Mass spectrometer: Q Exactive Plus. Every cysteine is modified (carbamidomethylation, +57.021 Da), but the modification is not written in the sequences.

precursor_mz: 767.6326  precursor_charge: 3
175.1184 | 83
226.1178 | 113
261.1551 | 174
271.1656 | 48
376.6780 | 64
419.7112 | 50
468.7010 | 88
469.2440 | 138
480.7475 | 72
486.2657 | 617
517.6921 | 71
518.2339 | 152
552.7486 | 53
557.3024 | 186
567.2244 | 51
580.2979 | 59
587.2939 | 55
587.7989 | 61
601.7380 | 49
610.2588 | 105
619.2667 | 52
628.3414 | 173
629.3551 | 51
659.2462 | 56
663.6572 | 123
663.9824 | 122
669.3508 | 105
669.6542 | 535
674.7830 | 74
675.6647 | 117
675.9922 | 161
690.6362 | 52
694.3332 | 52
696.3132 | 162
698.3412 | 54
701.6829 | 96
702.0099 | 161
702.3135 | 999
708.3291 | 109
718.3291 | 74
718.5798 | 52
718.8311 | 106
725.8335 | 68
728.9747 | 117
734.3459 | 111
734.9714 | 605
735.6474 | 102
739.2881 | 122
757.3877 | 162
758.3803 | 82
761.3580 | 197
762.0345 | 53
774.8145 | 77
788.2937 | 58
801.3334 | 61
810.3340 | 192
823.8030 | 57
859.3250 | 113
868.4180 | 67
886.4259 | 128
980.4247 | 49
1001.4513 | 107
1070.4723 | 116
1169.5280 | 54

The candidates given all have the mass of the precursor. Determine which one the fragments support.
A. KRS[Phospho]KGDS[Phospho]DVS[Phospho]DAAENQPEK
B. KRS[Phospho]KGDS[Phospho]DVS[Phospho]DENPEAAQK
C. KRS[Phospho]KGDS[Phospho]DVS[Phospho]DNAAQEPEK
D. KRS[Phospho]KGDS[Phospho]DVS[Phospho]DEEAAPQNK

Answer: D, KRS[Phospho]KGDS[Phospho]DVS[Phospho]DEEAAPQNK. Matched b and y ions by option: 6 for A, 7 for B, 6 for C and 11 for D.

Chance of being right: 99%
Marked peaks:
- internal PQ, 226.1178
- y2, 261.1551
- b6(2+), 376.6780
- b8-H3PO4(2+), 468.7010
- y4-NH3, 469.2440
- y4, 486.2657
- b8(2+), 517.6921
- b9-H3PO4(2+), 518.2339
- y5, 557.3024
- b9(2+), 567.2244
- b4, 580.2979
- b10-H3PO4(2+), 601.7380
- y6, 628.3414
- y6 isotope, 629.3551
- b11-H3PO4(2+), 659.2462
- b6-H2O, 734.3459
- precursor-H3PO4(3+), 734.9714
- y7, 757.3877
- y7 isotope, 758.3803
- b13-H3PO4(2+), 788.2937
- b14-H3PO4(2+), 823.8030
- b15-H3PO4(2+), 859.3250
- y8-H2O, 868.4180
- y8, 886.4259
- y9, 1001.4513
- y10-H3PO4, 1070.4723
- y11-H3PO4, 1169.5280